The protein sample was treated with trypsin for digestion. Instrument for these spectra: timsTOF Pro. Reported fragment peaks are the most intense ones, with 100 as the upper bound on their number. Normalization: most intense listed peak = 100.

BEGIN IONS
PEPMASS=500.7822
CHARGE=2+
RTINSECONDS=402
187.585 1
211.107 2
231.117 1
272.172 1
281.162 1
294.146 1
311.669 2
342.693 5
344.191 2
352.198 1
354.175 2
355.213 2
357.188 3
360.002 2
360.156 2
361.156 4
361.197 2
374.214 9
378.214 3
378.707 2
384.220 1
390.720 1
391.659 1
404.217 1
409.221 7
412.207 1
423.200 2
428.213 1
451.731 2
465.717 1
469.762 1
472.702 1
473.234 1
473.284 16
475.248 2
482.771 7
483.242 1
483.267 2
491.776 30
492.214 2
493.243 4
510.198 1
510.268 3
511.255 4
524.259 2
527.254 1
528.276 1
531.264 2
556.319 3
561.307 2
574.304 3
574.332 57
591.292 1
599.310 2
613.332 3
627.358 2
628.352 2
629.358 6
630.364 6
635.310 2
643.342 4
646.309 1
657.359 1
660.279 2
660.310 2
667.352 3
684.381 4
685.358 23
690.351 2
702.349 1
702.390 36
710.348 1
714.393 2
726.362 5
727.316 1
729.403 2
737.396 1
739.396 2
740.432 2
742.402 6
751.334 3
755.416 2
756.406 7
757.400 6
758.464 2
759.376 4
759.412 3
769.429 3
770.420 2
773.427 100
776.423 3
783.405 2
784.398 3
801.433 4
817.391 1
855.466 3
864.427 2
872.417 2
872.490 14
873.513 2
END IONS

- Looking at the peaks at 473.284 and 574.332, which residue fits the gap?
  The two peaks differ by 101.048; this matches threonine (T), residue mass 101.048.

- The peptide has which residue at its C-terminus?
  R (arginine).

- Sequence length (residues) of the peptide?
  9 residues in total.

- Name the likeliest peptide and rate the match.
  {"QVAQTVQAR": 0.99}

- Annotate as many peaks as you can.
  773.427 is y7, 574.332 is y5, 702.390 is y6, 491.776 is precursor-H2O^2+, 685.358 is y6-NH3, 473.284 is y4, 872.490 is y8, 374.214 is y3, 756.406 is y7-NH3, 409.221 is b4-H2O, 342.693 is y6-H2O^2+, 511.255 is b5-NH3, 684.381 is y6-H2O, 378.214 is y7-H2O^2+, 357.188 is y3-NH3, 556.319 is y5-H2O, 855.466 is y8-NH3, 510.268 is b5-H2O, 627.358 is b6, 755.416 is b7, 378.707 is y7-NH3^2+, 211.107 is b2-NH3, 737.396 is b7-H2O, 281.162 is b3-H2O, 528.276 is b5

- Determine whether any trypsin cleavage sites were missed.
  The peptide contains none.

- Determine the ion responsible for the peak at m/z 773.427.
  The ion at m/z 773.427 is y7, corresponding to the last 7 residues (AQTVQAR), charge 1+.

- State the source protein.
  Aldehyde dehydrogenase domain-containing protein (EDS130_LOCUS41485, A0A815RWS8, Adineta ricciae), residues 283 to 291; number of other genes with the same peptide: 2.